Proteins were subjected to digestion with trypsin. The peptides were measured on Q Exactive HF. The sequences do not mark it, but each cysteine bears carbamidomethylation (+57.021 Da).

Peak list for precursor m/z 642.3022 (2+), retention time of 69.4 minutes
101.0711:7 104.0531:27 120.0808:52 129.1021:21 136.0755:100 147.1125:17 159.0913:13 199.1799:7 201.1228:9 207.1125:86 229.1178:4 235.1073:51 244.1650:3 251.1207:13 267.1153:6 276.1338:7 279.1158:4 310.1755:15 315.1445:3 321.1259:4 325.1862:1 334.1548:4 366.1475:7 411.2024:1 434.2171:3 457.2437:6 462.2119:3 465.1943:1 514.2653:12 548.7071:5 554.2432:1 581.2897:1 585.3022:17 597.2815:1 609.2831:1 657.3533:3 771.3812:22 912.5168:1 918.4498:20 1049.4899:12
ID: AYMFWAGFYK [very strong]
Modified residues: none
Formula: C66H82N12O13S
Theoretical neutral mass: 1282.5845 Da
Precursor error: +4.2 ppm
Share of listed intensity explained: 90%
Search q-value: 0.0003
Annotated peaks: 147.1125: y1 +K; 310.1755: y2 +Y; 457.2437: y3 +F; 514.2653: y4 +G; 585.3022: y5 +A; 771.3812: y6 +W; 918.4498: y7 +F; 1049.4899: y8 +M; 235.1073: b2 +AY; 366.1475: b3 +M; 129.1021: y1-18; 207.1125: a2; 251.1207: internal-MF-28; 276.1338: internal-AGF; 279.1158: internal-MF; 315.1445: internal-WAG; 334.1548: internal-FW; 462.2119: internal-FWAG; 465.1943: internal-MFW; 104.0531: Imm-M; 120.0808: Imm-F; 136.0755: Imm-Y; 159.0913: Imm-W